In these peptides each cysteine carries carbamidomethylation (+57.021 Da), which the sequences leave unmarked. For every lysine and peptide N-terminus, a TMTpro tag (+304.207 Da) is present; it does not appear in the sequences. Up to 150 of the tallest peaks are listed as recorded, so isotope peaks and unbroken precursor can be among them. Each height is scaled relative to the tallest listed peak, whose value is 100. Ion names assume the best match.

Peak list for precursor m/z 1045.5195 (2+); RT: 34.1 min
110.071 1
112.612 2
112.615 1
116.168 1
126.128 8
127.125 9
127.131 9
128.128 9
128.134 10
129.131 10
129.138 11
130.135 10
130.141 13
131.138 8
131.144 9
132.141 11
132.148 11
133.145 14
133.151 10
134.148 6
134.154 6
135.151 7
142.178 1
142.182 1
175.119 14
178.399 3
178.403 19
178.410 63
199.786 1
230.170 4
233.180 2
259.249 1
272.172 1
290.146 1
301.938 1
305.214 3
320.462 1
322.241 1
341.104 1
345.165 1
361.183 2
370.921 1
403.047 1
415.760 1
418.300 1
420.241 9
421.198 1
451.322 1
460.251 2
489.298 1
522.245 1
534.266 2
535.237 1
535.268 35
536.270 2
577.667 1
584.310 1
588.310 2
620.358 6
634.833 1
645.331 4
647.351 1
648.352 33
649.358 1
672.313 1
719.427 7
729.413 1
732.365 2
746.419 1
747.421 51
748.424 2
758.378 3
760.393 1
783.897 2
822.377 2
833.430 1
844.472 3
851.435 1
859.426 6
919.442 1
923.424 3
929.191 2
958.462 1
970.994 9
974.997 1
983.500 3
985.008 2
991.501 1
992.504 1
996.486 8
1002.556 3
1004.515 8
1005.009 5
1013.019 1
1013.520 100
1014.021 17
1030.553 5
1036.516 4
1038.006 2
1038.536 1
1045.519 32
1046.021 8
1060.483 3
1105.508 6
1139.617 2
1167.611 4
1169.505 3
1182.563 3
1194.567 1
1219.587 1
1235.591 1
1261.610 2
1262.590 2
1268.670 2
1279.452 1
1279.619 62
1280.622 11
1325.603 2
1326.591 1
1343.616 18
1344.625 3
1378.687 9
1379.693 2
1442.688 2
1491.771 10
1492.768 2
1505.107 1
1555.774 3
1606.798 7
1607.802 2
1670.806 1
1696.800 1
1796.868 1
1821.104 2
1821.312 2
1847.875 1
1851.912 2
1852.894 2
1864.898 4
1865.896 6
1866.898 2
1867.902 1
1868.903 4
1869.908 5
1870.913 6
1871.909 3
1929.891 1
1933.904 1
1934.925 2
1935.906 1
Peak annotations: 175.119 y1; 290.146 y2; 361.183 y3; 460.251 y4; 588.310 y5; 822.377 y7; 923.424 y8; 1060.483 y9; 1343.616 y11; 672.313 y11(2+); 1442.688 y12; 1555.774 y13; 1670.806 y14; 420.241 b1; 535.268 b2; 648.352 b3; 747.421 b4; 844.472 b5; 1030.553 b6; 1167.611 b7; 584.310 b7(2+); 1268.670 b8; 634.833 b8(2+); 958.462 b14(2+); 758.378 y7-CH4SO; 859.426 y8-CH4SO; 996.486 y9-CH4SO; 1182.563 y10-CH4SO; 1279.619 y11-CH4SO; 1325.603 y11-H2O; 1378.687 y12-CH4SO; 1491.771 y13-CH4SO; 1606.798 y14-CH4SO; 729.413 b4-H2O; 1851.912 b14-CH4SO; 620.358 a3; 719.427 a4; 1002.556 a6; 1139.617 a7; 1013.520 prec-CH4SO(2+); 1036.516 prec-H2O(2+); 1045.519 prec(2+); 421.198 internal-PWH; 522.245 internal-PWHT; 110.071 imm. H; 305.214 intact tag; 126.128 reporter; 127.125 reporter; 127.131 reporter; 128.128 reporter; 128.134 reporter; 129.131 reporter; 129.138 reporter; 130.135 reporter; 130.141 reporter; 131.138 reporter; 131.144 reporter; 132.141 reporter; 132.148 reporter; 133.145 reporter; 133.151 reporter; 134.148 reporter; 134.154 reporter; 135.151 reporter; 536.270 b2 M+1; 649.358 b3 M+1; 748.424 b4 M+1; 1014.021 prec-CH4SO(2+) M+1; 1046.021 prec(2+) M+1; 1280.622 y11-CH4SO M+1; 1344.625 y11 M+1; 1379.693 y12-CH4SO M+1; 1492.768 y13-CH4SO M+1; 1607.802 y14-CH4SO M+1
Candidate: DDIVPWHTSM[+15.9949]QVADR (confidence 0.99)
Mods: oxidation on M10
Chemical formula: C84[13C]7H141N23[15N]2O29S
Calculated monoisotopic mass: 2089.0223 Da
Precursor error: +1.0 ppm
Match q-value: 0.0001
Protein: Palmitoyl-protein thioesterase ABHD10, mitochondrial (ABHD10, Q9NUJ1)
Organism: Homo sapiens
Stretches of unproven order: S9-M10

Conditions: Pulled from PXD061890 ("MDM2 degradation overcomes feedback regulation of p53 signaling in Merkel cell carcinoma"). The sample analysed here came from Homo sapiens. Digested with trypsin. Note that the data were acquired on Orbitrap Fusion Lumos with HCD fragmentation.